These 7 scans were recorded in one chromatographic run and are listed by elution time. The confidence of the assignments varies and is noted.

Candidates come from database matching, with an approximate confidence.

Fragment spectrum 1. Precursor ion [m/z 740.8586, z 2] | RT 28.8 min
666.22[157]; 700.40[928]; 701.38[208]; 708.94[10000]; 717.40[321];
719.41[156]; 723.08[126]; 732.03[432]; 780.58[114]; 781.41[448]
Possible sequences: no reliable match
Precursor neutral mass: 1479.703 Da

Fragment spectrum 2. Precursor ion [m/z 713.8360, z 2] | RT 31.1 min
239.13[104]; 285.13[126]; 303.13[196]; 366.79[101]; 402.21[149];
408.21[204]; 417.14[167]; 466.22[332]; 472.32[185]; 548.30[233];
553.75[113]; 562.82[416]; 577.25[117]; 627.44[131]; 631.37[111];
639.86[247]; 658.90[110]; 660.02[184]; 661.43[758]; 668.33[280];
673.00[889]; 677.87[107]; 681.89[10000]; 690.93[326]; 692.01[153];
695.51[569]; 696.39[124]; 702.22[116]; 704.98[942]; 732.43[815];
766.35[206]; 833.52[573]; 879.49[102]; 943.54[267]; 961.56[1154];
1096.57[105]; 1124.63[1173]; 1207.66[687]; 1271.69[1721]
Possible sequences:
- [TMT6plex]-C[Carbamidomethyl]SALATQYM[Oxidation]H | 0.99
Mods: a TMT 6/10/11-plex tag on the N-terminus, carbamidomethylation on C1 and oxidation on M9; Monoisotopic mass: 1425.6584 Da; Precursor mass error: -0.6 ppm; Intensity explained: 37%; Species: Homo sapiens; Precursor neutral mass: 1425.657 Da
Assigned peaks:
239.13[104] ?; 285.13[126] ?; 303.13[196] y(2); 366.79[101] ?; 402.21[149] ?;
408.21[204] ?; 417.14[167] ?; 466.22[332] y(3); 472.32[185] ?; 548.30[233] b(3);
553.75[113] ?; 562.82[416] ?; 577.25[117] ?; 627.44[131] ?; 631.37[111] ?;
639.86[247] ?; 658.90[110] ?; 660.02[184] ?; 661.43[758] b(4); 668.33[280] ?;
673.00[889] ?; 677.87[107] ?; 681.89[10000] ?; 690.93[326] ?; 692.01[153] ?;
695.51[569] y(5); 696.39[124] y(5) isotope; 702.22[116] ?; 704.98[942] precursor-H2O 2+; 732.43[815] b(5);
766.35[206] y(6); 833.52[573] b(6); 879.49[102] ?; 943.54[267] b(7)-H2O; 961.56[1154] b(7);
1096.57[105] ?; 1124.63[1173] b(8); 1207.66[687] ?; 1271.69[1721] b(9)

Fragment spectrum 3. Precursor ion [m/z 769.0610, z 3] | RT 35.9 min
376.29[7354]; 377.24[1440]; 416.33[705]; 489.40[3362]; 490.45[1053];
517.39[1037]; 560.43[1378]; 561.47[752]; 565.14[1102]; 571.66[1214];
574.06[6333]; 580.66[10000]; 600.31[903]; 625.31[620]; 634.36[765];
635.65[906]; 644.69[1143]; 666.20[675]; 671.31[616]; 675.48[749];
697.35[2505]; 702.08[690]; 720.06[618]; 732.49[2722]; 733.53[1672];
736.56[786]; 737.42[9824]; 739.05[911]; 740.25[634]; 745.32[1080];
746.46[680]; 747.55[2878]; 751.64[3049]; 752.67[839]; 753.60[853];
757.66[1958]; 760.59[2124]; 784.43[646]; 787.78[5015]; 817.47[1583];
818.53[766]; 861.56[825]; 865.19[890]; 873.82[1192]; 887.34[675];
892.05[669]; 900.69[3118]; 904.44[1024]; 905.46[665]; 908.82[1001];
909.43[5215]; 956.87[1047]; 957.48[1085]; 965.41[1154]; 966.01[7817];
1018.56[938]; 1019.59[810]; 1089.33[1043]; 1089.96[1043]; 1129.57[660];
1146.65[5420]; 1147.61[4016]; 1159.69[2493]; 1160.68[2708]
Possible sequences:
- [TMT6plex]-SVTN[Deamidated]GQSNQPSNEGDAIK[TMT6plex] | 0.80
- [TMT6plex]-SVTNGQ[Deamidated]SNQPSNEGDAIK[TMT6plex] | 0.10
Species: Homo sapiens; Precursor neutral mass: 2304.161 Da
Assigned peaks, taking the likeliest candidate:
376.29[7354] y(1); 377.24[1440] y(1) isotope; 416.33[705] b(2); 489.40[3362] y(2); 490.45[1053] y(2) isotope;
517.39[1037] b(3); 560.43[1378] y(3); 561.47[752] ?; 565.14[1102] ?; 571.66[1214] ?;
574.06[6333] b(9) 2+; 580.66[10000] y(9) 2+; 600.31[903] ?; 625.31[620] ?; 634.36[765] ?;
635.65[906] ?; 644.69[1143] y(10) 2+; 666.20[675] ?; 671.31[616] b(5)-H2O; 675.48[749] y(4);
697.35[2505] ?; 702.08[690] ?; 720.06[618] ?; 732.49[2722] y(5); 733.53[1672] y(5) isotope;
736.56[786] ?; 737.42[9824] ?; 739.05[911] ?; 740.25[634] ?; 745.32[1080] y(12) 2+;
746.46[680] ?; 747.55[2878] ?; 751.64[3049] ?; 752.67[839] ?; 753.60[853] ?;
757.66[1958] ?; 760.59[2124] ?; 784.43[646] ?; 787.78[5015] b(13) 2+; 817.47[1583] b(6);
818.53[766] b(6) isotope; 861.56[825] y(6); 865.19[890] ?; 873.82[1192] ?; 887.34[675] ?;
892.05[669] ?; 900.69[3118] ?; 904.44[1024] b(7); 905.46[665] b(7) isotope; 908.82[1001] b(16) 2+;
909.43[5215] ?; 956.87[1047] ?; 957.48[1085] ?; 965.41[1154] b(17) 2+; 966.01[7817] ?;
1018.56[938] b(8); 1019.59[810] ?; 1089.33[1043] ?; 1089.96[1043] ?; 1129.57[660] b(9)-NH3;
1146.65[5420] b(9); 1147.61[4016] b(9) isotope; 1159.69[2493] y(9); 1160.68[2708] ?

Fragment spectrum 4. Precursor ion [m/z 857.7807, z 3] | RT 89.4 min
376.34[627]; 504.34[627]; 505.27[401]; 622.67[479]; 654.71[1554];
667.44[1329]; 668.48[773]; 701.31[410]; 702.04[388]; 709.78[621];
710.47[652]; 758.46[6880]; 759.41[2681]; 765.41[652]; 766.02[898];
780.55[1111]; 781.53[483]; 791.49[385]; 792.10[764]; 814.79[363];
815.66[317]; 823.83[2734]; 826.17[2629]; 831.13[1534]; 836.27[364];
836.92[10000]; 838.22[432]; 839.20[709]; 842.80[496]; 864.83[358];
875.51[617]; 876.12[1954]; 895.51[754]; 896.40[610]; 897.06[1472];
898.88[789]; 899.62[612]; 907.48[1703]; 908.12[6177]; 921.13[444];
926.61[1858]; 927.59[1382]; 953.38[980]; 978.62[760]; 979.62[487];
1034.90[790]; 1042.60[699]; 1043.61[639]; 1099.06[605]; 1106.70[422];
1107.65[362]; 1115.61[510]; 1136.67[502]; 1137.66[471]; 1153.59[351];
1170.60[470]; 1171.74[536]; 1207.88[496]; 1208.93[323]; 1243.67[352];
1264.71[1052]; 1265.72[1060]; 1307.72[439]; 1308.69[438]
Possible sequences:
- [TMT6plex]-LGQS[Formyl]DPAPLQHQM[Oxidation]DIYQK[TMT6plex] | 0.80
Precursor neutral mass: 2570.320 Da
Assigned peaks:
376.34[627] y(1); 504.34[627] y(2); 505.27[401] ?; 622.67[479] ?; 654.71[1554] y(8) 2+;
667.44[1329] y(3); 668.48[773] ?; 701.31[410] ?; 702.04[388] ?; 709.78[621] ?;
710.47[652] ?; 758.46[6880] b(5); 759.41[2681] b(5) isotope; 765.41[652] b(12) 2+; 766.02[898] ?;
780.55[1111] y(4); 781.53[483] y(4) isotope; 791.49[385] ?; 792.10[764] ?; 814.79[363] ?;
815.66[317] ?; 823.83[2734] y(11) 2+; 826.17[2629] ?; 831.13[1534] ?; 836.27[364] ?;
836.92[10000] ?; 838.22[432] ?; 839.20[709] ?; 842.80[496] ?; 864.83[358] ?;
875.51[617] ?; 876.12[1954] ?; 895.51[754] y(5); 896.40[610] ?; 897.06[1472] ?;
898.88[789] ?; 899.62[612] ?; 907.48[1703] y(13) 2+; 908.12[6177] ?; 921.13[444] ?;
926.61[1858] b(7); 927.59[1382] b(7) isotope; 953.38[980] b(15) 2+; 978.62[760] ?; 979.62[487] ?;
1034.90[790] ?; 1042.60[699] y(6); 1043.61[639] ?; 1099.06[605] ?; 1106.70[422] ?;
1107.65[362] ?; 1115.61[510] ?; 1136.67[502] b(9); 1137.66[471] ?; 1153.59[351] y(7)-NH3;
1170.60[470] y(7); 1171.74[536] ?; 1207.88[496] ?; 1208.93[323] ?; 1243.67[352] ?;
1264.71[1052] b(10); 1265.72[1060] ?; 1307.72[439] y(8); 1308.69[438] y(8) isotope

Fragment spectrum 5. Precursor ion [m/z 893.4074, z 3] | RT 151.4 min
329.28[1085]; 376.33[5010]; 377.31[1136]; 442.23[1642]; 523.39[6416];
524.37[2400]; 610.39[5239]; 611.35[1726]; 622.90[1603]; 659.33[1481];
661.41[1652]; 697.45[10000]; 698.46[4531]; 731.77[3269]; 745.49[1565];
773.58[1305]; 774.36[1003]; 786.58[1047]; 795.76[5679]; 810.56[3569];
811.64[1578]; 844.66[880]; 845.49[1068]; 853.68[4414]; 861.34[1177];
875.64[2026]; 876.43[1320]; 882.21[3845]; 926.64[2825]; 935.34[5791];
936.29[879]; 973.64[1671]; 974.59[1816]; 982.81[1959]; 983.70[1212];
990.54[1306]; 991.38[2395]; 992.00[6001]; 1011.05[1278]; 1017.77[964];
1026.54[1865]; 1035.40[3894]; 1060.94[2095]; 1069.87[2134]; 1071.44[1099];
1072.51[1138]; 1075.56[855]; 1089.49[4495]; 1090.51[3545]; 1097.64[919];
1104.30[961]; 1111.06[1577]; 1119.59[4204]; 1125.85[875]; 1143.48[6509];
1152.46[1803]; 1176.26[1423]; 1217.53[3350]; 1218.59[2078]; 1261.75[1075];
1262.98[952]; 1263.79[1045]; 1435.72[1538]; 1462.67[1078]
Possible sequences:
- NQDATEDTDVQNMNEYLSSFK[TMT6plex] | 0.99
Mods: a TMT 6/10/11-plex tag on K21; Monoisotopic mass: 2677.2016 Da; Precursor mass error: -0.5 ppm; Intensity explained: 56%; Species: Homo sapiens; Precursor neutral mass: 2677.200 Da
Assigned peaks:
329.28[1085] ?; 376.33[5010] y(1); 377.31[1136] y(1) isotope; 442.23[1642] ?; 523.39[6416] y(2);
524.37[2400] y(2) isotope; 610.39[5239] y(3); 611.35[1726] y(3) isotope; 622.90[1603] ?; 659.33[1481] b(6);
661.41[1652] ?; 697.45[10000] y(4); 698.46[4531] y(4) isotope; 731.77[3269] b(13) 2+ or y(10) 2+; 745.49[1565] ?;
773.58[1305] ?; 774.36[1003] ?; 786.58[1047] y(11)-H2O 2+; 795.76[5679] y(11) 2+; 810.56[3569] y(5);
811.64[1578] y(5) isotope; 844.66[880] ?; 845.49[1068] ?; 853.68[4414] b(15) 2+; 861.34[1177] ?;
875.64[2026] ?; 876.43[1320] ?; 882.21[3845] ?; 926.64[2825] ?; 935.34[5791] b(16) 2+;
936.29[879] ?; 973.64[1671] y(6); 974.59[1816] ?; 982.81[1959] ?; 983.70[1212] ?;
990.54[1306] b(9); 991.38[2395] b(17) 2+; 992.00[6001] ?; 1011.05[1278] ?; 1017.77[964] ?;
1026.54[1865] ?; 1035.40[3894] b(18) 2+; 1060.94[2095] ?; 1069.87[2134] ?; 1071.44[1099] b(10)-H2O;
1072.51[1138] ?; 1075.56[855] ?; 1089.49[4495] b(10); 1090.51[3545] b(10) isotope; 1097.64[919] ?;
1104.30[961] ?; 1111.06[1577] ?; 1119.59[4204] ?; 1125.85[875] y(17) 2+; 1143.48[6509] ?;
1152.46[1803] ?; 1176.26[1423] ?; 1217.53[3350] b(11); 1218.59[2078] ?; 1261.75[1075] ?;
1262.98[952] ?; 1263.79[1045] ?; 1435.72[1538] ?; 1462.67[1078] b(13)

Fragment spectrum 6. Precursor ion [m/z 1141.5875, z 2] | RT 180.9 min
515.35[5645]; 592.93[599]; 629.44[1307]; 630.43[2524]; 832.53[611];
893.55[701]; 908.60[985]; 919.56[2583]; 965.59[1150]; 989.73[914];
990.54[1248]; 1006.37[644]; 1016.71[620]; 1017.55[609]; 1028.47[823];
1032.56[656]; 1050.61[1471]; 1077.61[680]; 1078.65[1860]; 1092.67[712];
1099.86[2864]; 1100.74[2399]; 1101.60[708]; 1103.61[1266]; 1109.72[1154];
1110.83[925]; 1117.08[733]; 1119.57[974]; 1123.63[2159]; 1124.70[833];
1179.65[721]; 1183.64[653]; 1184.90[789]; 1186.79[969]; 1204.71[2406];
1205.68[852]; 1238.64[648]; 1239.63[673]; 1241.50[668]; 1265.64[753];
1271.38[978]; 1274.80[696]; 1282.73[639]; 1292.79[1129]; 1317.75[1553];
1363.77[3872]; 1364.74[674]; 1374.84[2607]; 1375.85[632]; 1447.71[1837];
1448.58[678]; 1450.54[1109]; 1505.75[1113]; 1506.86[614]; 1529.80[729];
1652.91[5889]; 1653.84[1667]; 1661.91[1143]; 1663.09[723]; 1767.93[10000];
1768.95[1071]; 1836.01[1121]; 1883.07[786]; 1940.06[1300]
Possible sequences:
- [TMT6plex]-LGN[Deamidated]DFMGITLASSQAVSNAR | 0.98
Mods: a TMT 6/10/11-plex tag on the N-terminus and deamidation on N3; Monoisotopic mass: 2281.1575 Da; Precursor mass error: +1.3 ppm; Intensity explained: 64%; Species: Homo sapiens; Precursor neutral mass: 2281.160 Da
Assigned peaks:
515.35[5645] b(3); 592.93[599] ?; 629.44[1307] ?; 630.43[2524] b(4); 832.53[611] y(8);
893.55[701] ?; 908.60[985] b(6); 919.56[2583] y(9); 965.59[1150] b(7); 989.73[914] ?;
990.54[1248] y(10); 1006.37[644] ?; 1016.71[620] ?; 1017.55[609] ?; 1028.47[823] ?;
1032.56[656] ?; 1050.61[1471] a(8); 1077.61[680] ?; 1078.65[1860] b(8); 1092.67[712] ?;
1099.86[2864] ?; 1100.74[2399] ?; 1101.60[708] ?; 1103.61[1266] y(11); 1109.72[1154] ?;
1110.83[925] ?; 1117.08[733] ?; 1119.57[974] ?; 1123.63[2159] ?; 1124.70[833] ?;
1179.65[721] b(9); 1183.64[653] ?; 1184.90[789] ?; 1186.79[969] y(12)-H2O; 1204.71[2406] y(12);
1205.68[852] y(12) isotope; 1238.64[648] ?; 1239.63[673] ?; 1241.50[668] ?; 1265.64[753] ?;
1271.38[978] ?; 1274.80[696] b(10)-H2O; 1282.73[639] ?; 1292.79[1129] b(10); 1317.75[1553] y(13);
1363.77[3872] b(11); 1364.74[674] b(11) isotope; 1374.84[2607] y(14); 1375.85[632] y(14) isotope; 1447.71[1837] ?;
1448.58[678] ?; 1450.54[1109] ?; 1505.75[1113] y(15); 1506.86[614] y(15) isotope; 1529.80[729] ?;
1652.91[5889] y(16); 1653.84[1667] y(16) isotope; 1661.91[1143] ?; 1663.09[723] ?; 1767.93[10000] y(17);
1768.95[1071] y(17) isotope; 1836.01[1121] b(16); 1883.07[786] y(18); 1940.06[1300] y(19)

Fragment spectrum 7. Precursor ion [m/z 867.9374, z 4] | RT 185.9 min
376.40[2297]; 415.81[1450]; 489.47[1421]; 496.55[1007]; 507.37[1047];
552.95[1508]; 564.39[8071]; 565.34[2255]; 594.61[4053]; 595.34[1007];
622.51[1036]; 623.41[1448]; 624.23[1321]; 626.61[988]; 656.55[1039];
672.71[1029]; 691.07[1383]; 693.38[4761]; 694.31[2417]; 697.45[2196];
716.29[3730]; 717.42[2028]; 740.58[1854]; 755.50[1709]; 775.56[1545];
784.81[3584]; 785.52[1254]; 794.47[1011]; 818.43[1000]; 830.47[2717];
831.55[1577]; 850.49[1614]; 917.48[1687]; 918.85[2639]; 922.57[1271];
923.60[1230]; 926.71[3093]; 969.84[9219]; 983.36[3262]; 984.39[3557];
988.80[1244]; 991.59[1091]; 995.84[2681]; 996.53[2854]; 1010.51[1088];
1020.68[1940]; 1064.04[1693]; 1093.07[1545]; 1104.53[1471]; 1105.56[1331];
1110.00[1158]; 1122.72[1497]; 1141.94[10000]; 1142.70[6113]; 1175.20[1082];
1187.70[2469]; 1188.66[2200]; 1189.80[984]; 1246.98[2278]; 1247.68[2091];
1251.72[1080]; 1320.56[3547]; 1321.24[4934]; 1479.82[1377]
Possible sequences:
- [TMT6plex]-TYQ[Deamidated]GLESLEEVC[Carbamidomethyl]VYHSGVPIFHEGMK[TMT6plex] | 0.90
Mods: a TMT 6/10/11-plex tag on the N-terminus, deamidation on Q3, carbamidomethylation on C12 and a TMT 6/10/11-plex tag on K26; Monoisotopic mass: 3467.7147 Da; Precursor mass error: +1.7 ppm; Intensity explained: 43%; Species: Homo sapiens; Precursor neutral mass: 3467.720 Da
Assigned peaks:
376.40[2297] y(1); 415.81[1450] y(5) 2+; 489.47[1421] ?; 496.55[1007] ?; 507.37[1047] y(2);
552.95[1508] ?; 564.39[8071] y(3); 565.34[2255] y(3) isotope; 594.61[4053] y(8) 2+; 595.34[1007] a(3);
622.51[1036] ?; 623.41[1448] b(3); 624.23[1321] ?; 626.61[988] ?; 656.55[1039] ?;
672.71[1029] ?; 691.07[1383] ?; 693.38[4761] y(4); 694.31[2417] y(4) isotope; 697.45[2196] ?;
716.29[3730] ?; 717.42[2028] ?; 740.58[1854] ?; 755.50[1709] ?; 775.56[1545] ?;
784.81[3584] ?; 785.52[1254] ?; 794.47[1011] ?; 818.43[1000] ?; 830.47[2717] y(5);
831.55[1577] y(5) isotope; 850.49[1614] ?; 917.48[1687] ?; 918.85[2639] ?; 922.57[1271] b(6);
923.60[1230] ?; 926.71[3093] ?; 969.84[9219] ?; 983.36[3262] ?; 984.39[3557] ?;
988.80[1244] ?; 991.59[1091] b(7)-H2O; 995.84[2681] y(15) 2+; 996.53[2854] ?; 1010.51[1088] ?;
1020.68[1940] ?; 1064.04[1693] ?; 1093.07[1545] ?; 1104.53[1471] b(8)-H2O; 1105.56[1331] ?;
1110.00[1158] ?; 1122.72[1497] b(8); 1141.94[10000] b(18) 2+; 1142.70[6113] ?; 1175.20[1082] ?;
1187.70[2469] y(8); 1188.66[2200] y(8) isotope; 1189.80[984] ?; 1246.98[2278] b(20) 2+; 1247.68[2091] ?;
1251.72[1080] b(9); 1320.56[3547] b(21) 2+; 1321.24[4934] ?; 1479.82[1377] b(11)

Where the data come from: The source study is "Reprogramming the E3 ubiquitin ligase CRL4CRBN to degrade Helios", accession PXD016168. Derived from Homo sapiens. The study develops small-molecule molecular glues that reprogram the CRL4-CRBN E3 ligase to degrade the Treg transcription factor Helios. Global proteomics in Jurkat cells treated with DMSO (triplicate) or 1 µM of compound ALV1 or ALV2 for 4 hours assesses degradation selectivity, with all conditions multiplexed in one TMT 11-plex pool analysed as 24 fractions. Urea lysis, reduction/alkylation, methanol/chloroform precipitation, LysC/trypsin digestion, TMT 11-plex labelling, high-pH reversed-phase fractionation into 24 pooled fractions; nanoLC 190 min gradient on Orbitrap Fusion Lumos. Sample details: run type: fraction series; strain: Jurkat; material: cells; health: T-cell acute lymphoblastic leukemia cell line; time: 4 hours; tmt channels: vehicle (DMSO) x3, ALV1 1 µM, ALV2 1 µM; fraction: 24. The digest was prepared with trypsin. The mass spectrometer used was Orbitrap Fusion Lumos, with CID as the fragmentation method. MS2 resolution: low (0.5 m/z tolerance).